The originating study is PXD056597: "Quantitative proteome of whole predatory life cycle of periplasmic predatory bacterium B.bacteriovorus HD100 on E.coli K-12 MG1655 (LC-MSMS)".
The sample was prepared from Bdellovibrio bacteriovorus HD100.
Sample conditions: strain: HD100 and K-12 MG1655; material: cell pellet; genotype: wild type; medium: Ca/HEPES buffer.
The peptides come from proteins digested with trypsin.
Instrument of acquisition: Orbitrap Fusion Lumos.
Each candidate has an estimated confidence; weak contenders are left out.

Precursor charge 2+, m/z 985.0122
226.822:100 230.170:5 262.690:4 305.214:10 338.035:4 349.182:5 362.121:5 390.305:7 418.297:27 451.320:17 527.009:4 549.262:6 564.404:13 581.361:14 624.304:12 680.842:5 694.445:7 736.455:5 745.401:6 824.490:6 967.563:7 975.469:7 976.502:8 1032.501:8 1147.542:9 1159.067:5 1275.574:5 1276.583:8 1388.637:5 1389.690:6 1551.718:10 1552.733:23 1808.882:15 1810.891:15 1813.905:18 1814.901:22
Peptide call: [TMTpro]-IYIENGPSIEAESSR
Conf.: very high
Mods: a TMTpro tag on the N-terminus | Explained intensity: 26% | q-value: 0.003 | Source protein: Uncharacterized protein (Bd0454, Q6MQL1) | Location: 148-162 | Precursor neutral mass: 1968.010 Da | Residues the ladder does not order: E4-N5, P7-E10, A11-E12, S13-R15
Peaks accounted for:
418.297,b1
581.361,b2
1551.718,y14
305.214,whole tag
976.502,precursor-NH3++
1032.501,y10
390.305,a1
975.469,y9
694.445,b3
549.262,y5
1275.574,y12
349.182,y3